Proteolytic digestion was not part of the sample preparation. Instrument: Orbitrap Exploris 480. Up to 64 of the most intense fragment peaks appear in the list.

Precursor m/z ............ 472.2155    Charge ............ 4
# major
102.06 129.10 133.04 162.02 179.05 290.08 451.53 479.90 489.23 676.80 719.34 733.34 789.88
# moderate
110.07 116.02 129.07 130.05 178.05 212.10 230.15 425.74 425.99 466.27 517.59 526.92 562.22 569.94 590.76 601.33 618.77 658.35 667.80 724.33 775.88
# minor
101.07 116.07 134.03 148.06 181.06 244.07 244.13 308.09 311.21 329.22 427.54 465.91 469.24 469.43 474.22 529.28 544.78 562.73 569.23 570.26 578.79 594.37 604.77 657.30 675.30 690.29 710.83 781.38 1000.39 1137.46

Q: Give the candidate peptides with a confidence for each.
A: TKVHKEC[Carbamidomethyl]C[Carbamidomethyl]HGDLLEC[Carbamidomethyl] (confident)

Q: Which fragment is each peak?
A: imm(E) 102.06, imm(H) 110.07, imm(C(cam)) 133.04, y1 179.05, b2 230.15, y2-H2O 290.08, y2 308.09, b3-H2O 311.21, b3 329.22, b11+++ 451.53, b4 466.27, b12+++ 489.23, b13+++ 526.92, b14+++ 569.94, b9++ 590.76, b5 594.37, b11++ 676.80, b12-H2O++ 724.33, b12++ 733.34, b13++ 789.88

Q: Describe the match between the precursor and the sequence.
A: m/z calculated: 472.2143. Resulting error: +2.6 ppm.